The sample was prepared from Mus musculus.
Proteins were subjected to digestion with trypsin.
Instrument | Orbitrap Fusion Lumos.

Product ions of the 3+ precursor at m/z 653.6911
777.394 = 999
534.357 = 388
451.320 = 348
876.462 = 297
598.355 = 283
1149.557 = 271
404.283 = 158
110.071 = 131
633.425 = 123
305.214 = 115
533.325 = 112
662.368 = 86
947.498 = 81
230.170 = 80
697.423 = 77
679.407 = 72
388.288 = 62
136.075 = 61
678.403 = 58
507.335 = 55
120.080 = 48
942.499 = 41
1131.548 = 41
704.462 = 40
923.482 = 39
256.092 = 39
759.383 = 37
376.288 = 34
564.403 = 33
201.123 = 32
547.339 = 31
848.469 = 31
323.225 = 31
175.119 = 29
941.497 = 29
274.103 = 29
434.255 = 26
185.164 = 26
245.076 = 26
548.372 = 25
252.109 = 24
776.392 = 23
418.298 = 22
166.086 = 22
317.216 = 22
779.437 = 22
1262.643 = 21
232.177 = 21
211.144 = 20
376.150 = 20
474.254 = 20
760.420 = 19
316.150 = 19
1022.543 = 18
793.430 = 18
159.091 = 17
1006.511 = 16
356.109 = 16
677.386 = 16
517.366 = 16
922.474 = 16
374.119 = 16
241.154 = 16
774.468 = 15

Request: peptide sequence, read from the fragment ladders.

The 3+ precursor ion, m/z 653.6911, has neutral mass 1958.051 Da.

y series, C-terminal end first, starting from the mass of water plus a proton (19.018):
y1 451.320: +432.302 = K(+304.21)
y2 598.355: +147.035 = M(+15.99)
y3 697.423: +99.068 = V
Final y -> MH+: 1261.64 = residues left unassigned

For the b series, read from the N-terminus and start from a proton (1.007):
b1 404.283: +403.276 = V with the terminal +304.21
b2 533.325: +129.042 = E
b3 662.368: +129.043 = E
b4 777.394: +115.026 = D
b5 876.462: +99.068 = V
b6 947.498: +71.036 = A
b8 1149.557: +202.059 = a mass that would fit A + M, or D + S
b9 1262.643: +113.086 = L/I
Mass difference, last b ion to MH+ minus H2O: 678.41 = residues left unassigned

Reading, N- to C-terminus: [TMTpro]-VEEDVA{202.059}LVM[Oxidation]K[TMTpro] (unresolved stretches are given as masses). Leu and Ile weigh the same, so both are written L.

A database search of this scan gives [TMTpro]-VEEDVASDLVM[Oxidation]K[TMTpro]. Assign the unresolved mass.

202.059 Da is SD, whose residues add up to 202.059.
Whole peptide: calculated 1958.053 Da, measured 1958.051.

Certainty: 99%
Annotation: y1 = 451.320, y2 = 598.355, y3 = 697.423, b1 = 404.283, b2 = 533.325, b3 = 662.368, b4 = 777.394, b5 = 876.462, b6 = 947.498, b8 = 1149.557, b9 = 1262.643, y2-CH4SO = 534.357, y3-CH4SO = 633.425, b4-H2O = 759.383, b8-H2O = 1131.548, a1 = 376.288, a5 = 848.469, int(ED) = 245.076, int(ASD-H2O) = 256.092, int(ASD) = 274.103, int(SDL) = 316.150, int(EED-H2O) = 356.109, int(EED) = 374.119, intact tag = 305.214